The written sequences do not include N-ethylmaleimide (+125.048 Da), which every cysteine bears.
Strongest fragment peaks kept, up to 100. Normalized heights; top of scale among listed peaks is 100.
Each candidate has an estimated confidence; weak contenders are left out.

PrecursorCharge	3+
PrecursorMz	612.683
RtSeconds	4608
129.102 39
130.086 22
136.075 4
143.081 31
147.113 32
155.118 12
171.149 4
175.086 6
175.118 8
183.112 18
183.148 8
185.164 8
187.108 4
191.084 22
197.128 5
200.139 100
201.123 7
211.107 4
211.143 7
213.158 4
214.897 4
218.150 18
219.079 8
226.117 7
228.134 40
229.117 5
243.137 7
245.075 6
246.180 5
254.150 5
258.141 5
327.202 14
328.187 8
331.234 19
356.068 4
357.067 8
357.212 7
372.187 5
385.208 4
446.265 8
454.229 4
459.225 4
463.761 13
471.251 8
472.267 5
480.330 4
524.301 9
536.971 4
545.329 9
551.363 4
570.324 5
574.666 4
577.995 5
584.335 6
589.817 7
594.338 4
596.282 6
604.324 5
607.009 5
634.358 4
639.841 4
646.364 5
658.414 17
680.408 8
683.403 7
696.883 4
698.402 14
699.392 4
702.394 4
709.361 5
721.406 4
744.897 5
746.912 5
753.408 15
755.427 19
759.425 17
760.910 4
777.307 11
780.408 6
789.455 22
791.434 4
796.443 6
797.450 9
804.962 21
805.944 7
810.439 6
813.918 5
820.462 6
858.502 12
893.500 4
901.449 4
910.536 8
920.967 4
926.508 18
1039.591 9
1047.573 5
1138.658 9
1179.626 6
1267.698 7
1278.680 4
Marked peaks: 147.11 is y1 +K | 218.15 is y2 +A | 331.23 is y3 +L | 446.27 is y4 +D | 545.33 is y5 +V | 658.41 is y6 +L | 789.46 is y7 +M | 926.51 is y8 +H | 463.76 is y8^2 | 1039.59 is y9 +L | 1138.66 is y10 +V | 1267.70 is y11 +E | 634.36 is y11^2 | 698.40 is y12^2 +K | 755.43 is y13^2 +N | 804.96 is y14^2 +V | 228.13 is b2 +NL | 327.20 is b3 +V | 797.45 is b7 | 910.54 is b8 +L | 524.30 is b9^2 +H | 589.82 is b10^2 +M | 646.36 is b11^2 +L | 753.41 is b13^2 +VD | 129.10 is y1-H2O | 130.09 is y1-NH3 | 201.12 is y2-NH3 | 746.91 is y13-NH3^2 | 796.44 is y14-NH3^2 | 211.11 is b2-NH3 | 893.50 is b8-NH3 | 744.90 is b13-NH3^2 | 200.14 is a2 | 607.01 is p-NH3^3 | 185.16 is int LV-CO | 213.16 is int LV | 229.12 is int EV | 328.19 is int LVD | 357.21 is int KEV | 372.19 is int NKE | 459.23 is int MLVD
Possible identities:
1. NLVNKEVLHMLVDLAK - near certain
Modifications: none
Theoretical neutral mass: 1835.0339 Da
Backbone bonds with an ion: 14 of 15
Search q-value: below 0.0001

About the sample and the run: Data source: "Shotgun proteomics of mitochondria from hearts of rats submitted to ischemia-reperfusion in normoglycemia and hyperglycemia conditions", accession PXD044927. The sample material stems from Rattus norvegicus. Study of how hyperglycemia affects heart sensitivity to ischemia-reperfusion. Isolated rat hearts were perfused ex vivo with normoglycemic or hyperglycemic Krebs-Henseleit buffer and submitted to ischemia-reperfusion, and cardiac mitochondria were analysed by label-free shotgun proteomics. Sample conditions: material: cardiac mitochondria; treatment: ex vivo ischemia-reperfusion; medium: hyperglycemic Krebs-Henseleit buffer. Digestion of the proteins employed trypsin. These spectra were measured on Q Exactive HF.